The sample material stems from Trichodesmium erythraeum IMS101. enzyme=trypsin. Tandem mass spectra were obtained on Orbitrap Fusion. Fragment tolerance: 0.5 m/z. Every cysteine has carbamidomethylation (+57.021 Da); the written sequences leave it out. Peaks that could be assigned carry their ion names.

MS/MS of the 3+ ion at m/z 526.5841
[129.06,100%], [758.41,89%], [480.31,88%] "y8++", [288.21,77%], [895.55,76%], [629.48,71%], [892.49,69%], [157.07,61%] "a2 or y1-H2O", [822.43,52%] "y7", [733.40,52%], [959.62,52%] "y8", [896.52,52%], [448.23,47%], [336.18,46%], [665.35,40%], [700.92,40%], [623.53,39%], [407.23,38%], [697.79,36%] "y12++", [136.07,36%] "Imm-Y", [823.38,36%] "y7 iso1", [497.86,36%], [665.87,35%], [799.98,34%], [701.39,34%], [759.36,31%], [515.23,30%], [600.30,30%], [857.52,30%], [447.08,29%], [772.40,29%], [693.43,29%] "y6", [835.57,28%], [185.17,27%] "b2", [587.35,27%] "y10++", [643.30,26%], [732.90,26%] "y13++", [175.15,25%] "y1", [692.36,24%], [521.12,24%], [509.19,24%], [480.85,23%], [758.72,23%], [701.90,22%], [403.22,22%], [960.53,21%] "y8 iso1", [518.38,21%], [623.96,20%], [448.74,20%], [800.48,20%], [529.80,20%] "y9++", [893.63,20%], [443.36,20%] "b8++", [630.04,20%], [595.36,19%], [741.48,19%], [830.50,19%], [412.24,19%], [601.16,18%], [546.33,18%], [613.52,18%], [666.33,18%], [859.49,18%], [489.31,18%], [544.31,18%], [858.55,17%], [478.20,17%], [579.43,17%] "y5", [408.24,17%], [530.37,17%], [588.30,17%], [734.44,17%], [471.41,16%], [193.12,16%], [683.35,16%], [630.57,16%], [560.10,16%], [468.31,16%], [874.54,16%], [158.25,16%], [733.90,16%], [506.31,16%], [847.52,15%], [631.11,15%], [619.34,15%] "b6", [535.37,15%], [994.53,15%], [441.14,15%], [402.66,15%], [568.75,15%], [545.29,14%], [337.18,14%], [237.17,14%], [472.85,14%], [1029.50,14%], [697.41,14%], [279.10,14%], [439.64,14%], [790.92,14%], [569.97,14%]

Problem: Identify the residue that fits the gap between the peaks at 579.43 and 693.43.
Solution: Observed difference: 114.00. Matching residue: asparagine (N). Residue mass: 114.04.

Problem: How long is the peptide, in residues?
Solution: Its length is 14 residues.

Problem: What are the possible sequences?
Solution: IAGYDVHENSM[+15.9949]AVR, near certain

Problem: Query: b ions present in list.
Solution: b2, b6 and b8.

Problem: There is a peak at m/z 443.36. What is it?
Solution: The peak at m/z 443.36 comes from b8++, that is, the first 8 residues (IAGYDVHE), charge 2+.